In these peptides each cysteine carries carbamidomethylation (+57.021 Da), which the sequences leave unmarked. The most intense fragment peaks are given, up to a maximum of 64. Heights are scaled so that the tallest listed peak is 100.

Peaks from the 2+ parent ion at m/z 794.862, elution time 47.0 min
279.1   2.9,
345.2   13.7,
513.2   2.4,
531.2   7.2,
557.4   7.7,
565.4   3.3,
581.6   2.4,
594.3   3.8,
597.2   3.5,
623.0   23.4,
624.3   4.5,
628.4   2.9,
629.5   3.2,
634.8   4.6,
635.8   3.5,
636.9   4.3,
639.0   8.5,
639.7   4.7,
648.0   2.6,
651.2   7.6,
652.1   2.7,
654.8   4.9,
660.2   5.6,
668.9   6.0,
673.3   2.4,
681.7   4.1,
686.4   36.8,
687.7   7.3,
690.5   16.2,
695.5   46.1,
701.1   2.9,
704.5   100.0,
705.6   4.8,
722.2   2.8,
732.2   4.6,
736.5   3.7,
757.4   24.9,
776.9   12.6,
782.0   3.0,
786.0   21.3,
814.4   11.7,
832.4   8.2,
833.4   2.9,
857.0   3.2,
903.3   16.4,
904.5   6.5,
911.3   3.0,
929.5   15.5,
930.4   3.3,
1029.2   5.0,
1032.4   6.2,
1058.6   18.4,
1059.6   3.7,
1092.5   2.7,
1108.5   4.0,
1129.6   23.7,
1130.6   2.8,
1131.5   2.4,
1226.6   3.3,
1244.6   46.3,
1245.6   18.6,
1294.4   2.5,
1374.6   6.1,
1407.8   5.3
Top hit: TISRVEAGDEADYY
Confidence: 0.99
Competing matches: none close
PTMs: none
Elemental formula: C68H101N17O27
Matched intensity: 74%
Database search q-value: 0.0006
Identified fragments: y2 (345.2), y4-H2O (513.2), y4 (531.2), b5 (557.4), b12++ (623.0), y5 (660.2), b6 (686.4), b13-H2O++ (695.5), b13++ (704.5), b7 (757.4), p-H2O++ (786.0), b8 (814.4), y7 (832.4), y7 13C (833.4), y8 (903.3), y8 13C (904.5), b9 (929.5), b9 13C (930.4), y9 (1032.4), b10 (1058.6), b10 13C (1059.6), b11 (1129.6), b11 13C (1130.6), b12-H2O (1226.6), b12 (1244.6), b12 13C (1245.6), y12 (1374.6)

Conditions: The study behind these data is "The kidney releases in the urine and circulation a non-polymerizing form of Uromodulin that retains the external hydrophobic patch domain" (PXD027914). The sample was taken from Homo sapiens. Experimental condition: method: Orbitrap Fusion Lumos, chymotrypsin digest, CID. Peptides were generated by digestion with chymotrypsin. Fragmentation method: CID. Expect fragment mass errors of up to 0.5 m/z.